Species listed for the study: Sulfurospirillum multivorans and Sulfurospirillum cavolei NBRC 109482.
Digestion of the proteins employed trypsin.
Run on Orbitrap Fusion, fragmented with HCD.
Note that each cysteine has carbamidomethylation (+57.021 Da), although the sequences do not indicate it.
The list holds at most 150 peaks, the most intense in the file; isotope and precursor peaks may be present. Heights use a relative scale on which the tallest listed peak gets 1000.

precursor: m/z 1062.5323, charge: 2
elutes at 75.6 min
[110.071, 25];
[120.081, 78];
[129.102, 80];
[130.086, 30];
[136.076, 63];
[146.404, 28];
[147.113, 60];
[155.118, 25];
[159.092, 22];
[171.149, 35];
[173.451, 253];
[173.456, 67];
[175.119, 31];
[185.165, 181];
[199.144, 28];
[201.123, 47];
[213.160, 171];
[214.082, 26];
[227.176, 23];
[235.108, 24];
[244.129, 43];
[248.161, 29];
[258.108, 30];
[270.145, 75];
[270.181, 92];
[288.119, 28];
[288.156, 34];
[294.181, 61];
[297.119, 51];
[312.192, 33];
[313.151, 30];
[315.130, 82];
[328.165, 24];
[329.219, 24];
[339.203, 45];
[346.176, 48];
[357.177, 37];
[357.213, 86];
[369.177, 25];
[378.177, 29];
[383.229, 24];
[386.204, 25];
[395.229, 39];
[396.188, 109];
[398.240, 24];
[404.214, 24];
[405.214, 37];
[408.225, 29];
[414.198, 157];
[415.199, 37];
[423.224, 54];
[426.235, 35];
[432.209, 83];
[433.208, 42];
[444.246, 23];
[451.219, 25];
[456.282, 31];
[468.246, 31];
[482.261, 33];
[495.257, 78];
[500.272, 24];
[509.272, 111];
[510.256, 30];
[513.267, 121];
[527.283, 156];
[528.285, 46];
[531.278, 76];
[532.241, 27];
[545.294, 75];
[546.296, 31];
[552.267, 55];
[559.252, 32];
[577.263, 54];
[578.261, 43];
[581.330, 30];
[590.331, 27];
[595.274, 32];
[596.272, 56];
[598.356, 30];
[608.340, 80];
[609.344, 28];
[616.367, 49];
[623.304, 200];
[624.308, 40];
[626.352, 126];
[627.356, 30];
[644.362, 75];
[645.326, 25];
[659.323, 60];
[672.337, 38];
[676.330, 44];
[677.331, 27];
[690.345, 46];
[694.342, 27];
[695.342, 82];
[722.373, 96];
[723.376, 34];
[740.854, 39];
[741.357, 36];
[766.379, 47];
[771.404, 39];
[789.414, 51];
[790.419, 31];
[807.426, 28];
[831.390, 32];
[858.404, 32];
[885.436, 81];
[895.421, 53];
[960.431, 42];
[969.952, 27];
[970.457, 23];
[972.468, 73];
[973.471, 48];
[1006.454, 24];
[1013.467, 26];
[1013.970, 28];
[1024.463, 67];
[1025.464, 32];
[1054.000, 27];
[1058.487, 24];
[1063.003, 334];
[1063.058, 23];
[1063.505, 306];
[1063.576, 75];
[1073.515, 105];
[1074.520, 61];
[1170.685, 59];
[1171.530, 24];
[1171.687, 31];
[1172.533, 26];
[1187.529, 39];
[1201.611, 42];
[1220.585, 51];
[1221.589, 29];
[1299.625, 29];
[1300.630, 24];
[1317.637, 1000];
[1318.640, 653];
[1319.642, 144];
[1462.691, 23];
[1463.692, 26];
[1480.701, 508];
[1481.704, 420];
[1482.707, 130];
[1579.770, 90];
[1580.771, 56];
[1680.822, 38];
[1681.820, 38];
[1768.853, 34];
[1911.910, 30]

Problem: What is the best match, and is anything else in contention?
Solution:
* IVGSSTVYPFTSYVAEEFK [99%]

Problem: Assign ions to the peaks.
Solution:
  120.081 F immonium
  129.102 y1-H2O
  130.086 y1-NH3
  136.076 Y immonium
  147.113 y1
  185.165 a2
  201.123 int(TV)
  213.160 b2
  244.129 int(VGS)
  270.181 b3
  294.181 y2
  328.165 int(PFT-H2O)
  329.219 a4
  339.203 b4-H2O
  346.176 int(PFT)
  357.213 b4
  405.214 y3-H2O
  423.224 y3
  426.235 b5-H2O
  433.208 int(PFTS)
  444.246 b5
  451.219 int(STVY)
  527.283 b6-H2O
  528.285 b6-H2O isotope
  545.294 b6
  546.296 b6 isotope
  552.267 y4
  596.272 int(PFTSY)
  616.367 a7
  623.304 y5
  624.308 y5 isotope
  626.352 b7-H2O
  627.356 b7-H2O isotope
  644.362 b7
  659.323 y11^2+
  695.342 int(PFTSYV)
  722.373 y6
  723.376 y6 isotope
  740.854 y12^2+
  741.357 y12^2+ isotope
  789.414 b8-H2O
  790.419 b8-H2O isotope
  807.426 b8
  885.436 y7
  972.468 y8
  973.471 y8 isotope
  1073.515 y9
  1074.520 y9 isotope
  1220.585 y10
  1221.589 y10 isotope
  1299.625 y11-H2O
  1300.630 y11-H2O isotope
  1317.637 y11
  1318.640 y11 isotope
  1319.642 y11 2nd isotope
  1462.691 y12-H2O
  1463.692 y12-H2O isotope
  1480.701 y12
  1481.704 y12 isotope
  1482.707 y12 2nd isotope
  1579.770 y13
  1580.771 y13 isotope
  1680.822 y14
  1681.820 y14 isotope
  1911.910 y17
Probable second peptide in the scan: VSTADTDAYKIEASYDFTK, charge 2, m/z 1063.00; its peaks: y2 248.161, b3 288.156, y3 395.229, y4 510.256, y7 831.390, y8 960.431, y10 1201.611